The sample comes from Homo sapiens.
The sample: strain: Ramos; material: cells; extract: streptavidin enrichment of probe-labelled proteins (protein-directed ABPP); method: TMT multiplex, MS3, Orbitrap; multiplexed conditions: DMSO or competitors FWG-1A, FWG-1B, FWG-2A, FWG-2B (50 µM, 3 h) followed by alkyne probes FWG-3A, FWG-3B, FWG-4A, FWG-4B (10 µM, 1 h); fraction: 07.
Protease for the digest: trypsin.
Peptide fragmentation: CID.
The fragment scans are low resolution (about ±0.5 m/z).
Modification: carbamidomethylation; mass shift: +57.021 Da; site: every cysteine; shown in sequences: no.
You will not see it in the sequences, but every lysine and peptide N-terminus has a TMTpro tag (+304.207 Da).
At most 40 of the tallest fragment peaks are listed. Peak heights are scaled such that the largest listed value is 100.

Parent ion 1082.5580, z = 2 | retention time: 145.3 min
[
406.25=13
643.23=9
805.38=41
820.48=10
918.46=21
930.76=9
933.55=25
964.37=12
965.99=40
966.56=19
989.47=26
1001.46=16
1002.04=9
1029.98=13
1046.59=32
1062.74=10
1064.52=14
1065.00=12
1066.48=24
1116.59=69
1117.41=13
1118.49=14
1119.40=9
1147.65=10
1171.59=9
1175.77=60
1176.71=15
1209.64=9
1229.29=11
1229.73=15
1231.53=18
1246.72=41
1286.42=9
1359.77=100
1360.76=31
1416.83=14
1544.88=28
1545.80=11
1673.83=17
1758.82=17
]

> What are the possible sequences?
- TPM(+15.99)GLLLEALGQEQEAGS (99%)

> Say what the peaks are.
b10 (1359.77); b8 (1175.77); y8 (805.38); b9 (1246.72); b7 (1046.59); b10+i (1360.76); b12 (1544.88); y10 (989.47); b6 (933.55); y9 (918.46); y12 (1231.53); y17 (1758.82); b13 (1673.83); b8+i (1176.71); b11 (1416.83); y11 (1118.49); b1 (406.25); b12+i (1545.80); a8 (1147.65); b5 (820.48); y11+i (1119.40)